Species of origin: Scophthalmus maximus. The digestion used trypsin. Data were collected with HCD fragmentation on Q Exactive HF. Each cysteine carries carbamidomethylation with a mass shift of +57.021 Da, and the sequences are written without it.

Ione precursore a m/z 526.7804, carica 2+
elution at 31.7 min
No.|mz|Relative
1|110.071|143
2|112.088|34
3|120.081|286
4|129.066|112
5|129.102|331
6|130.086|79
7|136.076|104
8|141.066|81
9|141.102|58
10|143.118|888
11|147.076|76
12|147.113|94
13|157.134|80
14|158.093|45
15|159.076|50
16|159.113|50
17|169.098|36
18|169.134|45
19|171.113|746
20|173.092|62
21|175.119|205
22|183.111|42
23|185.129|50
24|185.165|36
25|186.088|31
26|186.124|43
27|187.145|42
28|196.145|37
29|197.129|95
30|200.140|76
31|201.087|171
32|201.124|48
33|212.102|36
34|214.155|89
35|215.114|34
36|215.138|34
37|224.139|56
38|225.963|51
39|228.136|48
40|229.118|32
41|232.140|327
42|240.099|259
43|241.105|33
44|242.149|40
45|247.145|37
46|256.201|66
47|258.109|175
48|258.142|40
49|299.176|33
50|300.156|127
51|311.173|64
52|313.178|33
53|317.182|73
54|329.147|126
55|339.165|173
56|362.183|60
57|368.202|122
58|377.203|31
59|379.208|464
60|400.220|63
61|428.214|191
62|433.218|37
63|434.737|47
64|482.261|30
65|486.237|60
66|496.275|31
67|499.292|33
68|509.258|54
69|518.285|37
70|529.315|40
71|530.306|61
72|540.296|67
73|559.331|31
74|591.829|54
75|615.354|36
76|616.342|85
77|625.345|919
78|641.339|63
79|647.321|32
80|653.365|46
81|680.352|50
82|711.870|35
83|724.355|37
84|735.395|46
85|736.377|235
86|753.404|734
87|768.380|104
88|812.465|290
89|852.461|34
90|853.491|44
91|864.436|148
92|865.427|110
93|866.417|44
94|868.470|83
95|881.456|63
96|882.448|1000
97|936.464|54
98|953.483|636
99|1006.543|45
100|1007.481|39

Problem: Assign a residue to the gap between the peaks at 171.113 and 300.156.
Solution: The separation is 129.043, consistent with glutamate (E) at residue mass 129.043.

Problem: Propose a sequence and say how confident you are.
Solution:
1. VAEQVFFGR (confidence 0.99)

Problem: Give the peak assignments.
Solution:
112.088: Imm-R-NH3
120.081: Imm-F
143.118: a2
158.093: y1-NH3
171.113: b2
173.092: int(AE-CO)
175.119: y1
200.140: int(QV-CO)
201.087: int(AE)
215.114: y2-NH3
228.136: int(QV)
232.140: y2
240.099: int(EQ-H2O)
247.145: int(VF)
258.109: int(EQ)
300.156: b3
313.178: y5 2+
329.147: int(AEQ)
362.183: y3-NH3
377.203: y6 2+
379.208: y3
400.220: a4
428.214: b4
433.218: y7-NH3 2+
625.345: y5
736.377: y6-NH3
753.404: y6
864.436: y7-H2O
865.427: y7-NH3
882.448: y7
936.464: y8-NH3
953.483: y8

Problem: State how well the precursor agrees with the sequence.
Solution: Calculated m/z 526.7798 implies an error of +1.1 ppm.

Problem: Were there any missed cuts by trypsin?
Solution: It has none.

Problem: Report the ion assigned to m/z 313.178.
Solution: You are looking at y5 2+ at m/z 313.178, which corresponds to the last 5 residues (VFFGR), charge 2+.

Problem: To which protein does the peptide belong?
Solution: AAA+ ATPase domain-containing protein (F2P81_006385, A0A6A4T2Z9), residues 620 to 628 (other genes whose proteins hold it: 2).